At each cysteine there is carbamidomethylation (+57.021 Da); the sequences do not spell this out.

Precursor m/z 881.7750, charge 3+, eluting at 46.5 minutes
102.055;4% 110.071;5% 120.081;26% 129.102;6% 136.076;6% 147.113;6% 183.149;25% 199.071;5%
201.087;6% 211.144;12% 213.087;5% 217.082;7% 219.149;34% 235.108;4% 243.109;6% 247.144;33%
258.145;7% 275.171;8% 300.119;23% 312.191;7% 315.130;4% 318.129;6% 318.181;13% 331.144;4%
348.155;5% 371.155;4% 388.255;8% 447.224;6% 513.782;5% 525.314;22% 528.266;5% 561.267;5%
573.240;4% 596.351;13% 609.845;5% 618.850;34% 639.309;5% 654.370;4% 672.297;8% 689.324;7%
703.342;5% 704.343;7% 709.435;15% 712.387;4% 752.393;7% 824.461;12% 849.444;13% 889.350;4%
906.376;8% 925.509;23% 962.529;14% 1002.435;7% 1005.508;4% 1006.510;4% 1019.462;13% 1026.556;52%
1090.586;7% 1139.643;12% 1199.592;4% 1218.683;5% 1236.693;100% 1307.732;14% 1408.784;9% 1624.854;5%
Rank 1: VFAENQCGLSETAPITTDLAHIQK
Confidence in the match: very strong
Modified residues: only the fixed ones
Formula: C114H183N31O39S
Precursor mass error: +0.8 ppm
Share of listed intensity explained: 87%
From protein: Myosin-binding protein H-like (MYBPHL, A2RUH7)
Residues: 219-242
Taxon: Homo sapiens
Fragment matches:
102.055: Imm-E
110.071: Imm-H
120.081: Imm-F
129.102: y1-18
147.113: y1
183.149: internal PI-28
199.071: internal SE-18
201.087: internal AE
211.144: internal PI
217.082: internal SE
219.149: a2
243.109: internal NQ
247.144: b2
258.145: y2-17
275.171: y2
300.119: internal SET-18
312.191: internal PIT
315.130: internal AEN
318.129: internal SET
318.181: b3
331.144: internal CGL
348.155: internal FAE
388.255: y3
447.224: b4
513.782: y9^2
525.314: y4
528.266: internal PITTD
561.267: b5
596.351: y5
609.845: y11-18^2
618.850: y11^2
654.370: y12^2
672.297: b6-17
689.324: b6
709.435: y6
824.461: y7
889.350: b8-17
906.376: b8
925.509: y8
1002.435: b9-17
1019.462: b9
1026.556: y9
1139.643: y10
1218.683: y11-18
1236.693: y11
1307.732: y12
1408.784: y13
1624.854: y15

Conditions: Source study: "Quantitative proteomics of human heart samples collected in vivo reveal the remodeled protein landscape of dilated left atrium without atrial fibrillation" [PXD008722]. The biological material was derived from Homo sapiens. Sample details: material: right atrium biopsy; clinical group: mitral valve regurgitation; fraction: 5. Digestion of the proteins employed trypsin. The spectra come from Q Exactive, and fragmentation was by HCD.